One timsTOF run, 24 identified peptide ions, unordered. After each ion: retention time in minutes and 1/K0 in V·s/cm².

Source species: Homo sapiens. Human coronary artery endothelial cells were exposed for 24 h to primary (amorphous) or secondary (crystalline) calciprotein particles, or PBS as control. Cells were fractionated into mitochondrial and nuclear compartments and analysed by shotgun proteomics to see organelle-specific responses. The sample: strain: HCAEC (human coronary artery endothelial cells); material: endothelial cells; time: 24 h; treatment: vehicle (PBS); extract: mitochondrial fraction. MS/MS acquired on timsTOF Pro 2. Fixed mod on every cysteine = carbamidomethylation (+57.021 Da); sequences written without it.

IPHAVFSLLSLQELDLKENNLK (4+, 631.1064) RT 46.8 min; 1/K0 = 0.903
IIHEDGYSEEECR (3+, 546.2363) RT 10.6 min; 1/K0 = 0.762
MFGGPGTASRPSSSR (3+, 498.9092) RT 10.9 min; 1/K0 = 0.824
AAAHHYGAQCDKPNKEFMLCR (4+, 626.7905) RT 12.2 min; 1/K0 = 0.879
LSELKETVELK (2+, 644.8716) RT 19.8 min; 1/K0 = 0.987
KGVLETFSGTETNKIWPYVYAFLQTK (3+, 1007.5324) RT 51.1 min; 1/K0 = 1.071
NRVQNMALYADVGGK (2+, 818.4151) RT 20.6 min; 1/K0 = 1.034
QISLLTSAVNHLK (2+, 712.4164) RT 33.2 min; 1/K0 = 1.044
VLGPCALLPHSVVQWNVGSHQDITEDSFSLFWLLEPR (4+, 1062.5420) RT 53.2 min; 1/K0 = 1.073
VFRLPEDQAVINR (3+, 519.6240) RT 26.7 min; 1/K0 = 0.785
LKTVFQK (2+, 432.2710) RT 10.8 min; 1/K0 = 0.786
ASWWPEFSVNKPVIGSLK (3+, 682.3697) RT 45.3 min; 1/K0 = 0.932
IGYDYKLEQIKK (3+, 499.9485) RT 17.7 min; 1/K0 = 0.785
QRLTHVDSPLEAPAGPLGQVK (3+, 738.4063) RT 27.3 min; 1/K0 = 0.934
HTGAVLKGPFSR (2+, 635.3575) RT 13.3 min; 1/K0 = 0.969
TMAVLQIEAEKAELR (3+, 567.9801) RT 31.9 min; 1/K0 = 0.849
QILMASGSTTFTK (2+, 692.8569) RT 25.7 min; 1/K0 = 0.957
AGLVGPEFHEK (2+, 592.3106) RT 16.1 min; 1/K0 = 0.909
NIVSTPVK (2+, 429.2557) RT 13.9 min; 1/K0 = 0.772
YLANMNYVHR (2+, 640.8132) RT 16.8 min; 1/K0 = 0.953
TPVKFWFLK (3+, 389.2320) RT 38.0 min; 1/K0 = 0.743
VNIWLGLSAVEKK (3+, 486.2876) RT 38.1 min; 1/K0 = 0.797
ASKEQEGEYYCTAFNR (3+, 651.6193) RT 16.7 min; 1/K0 = 0.842
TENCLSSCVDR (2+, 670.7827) RT 12.0 min; 1/K0 = 0.932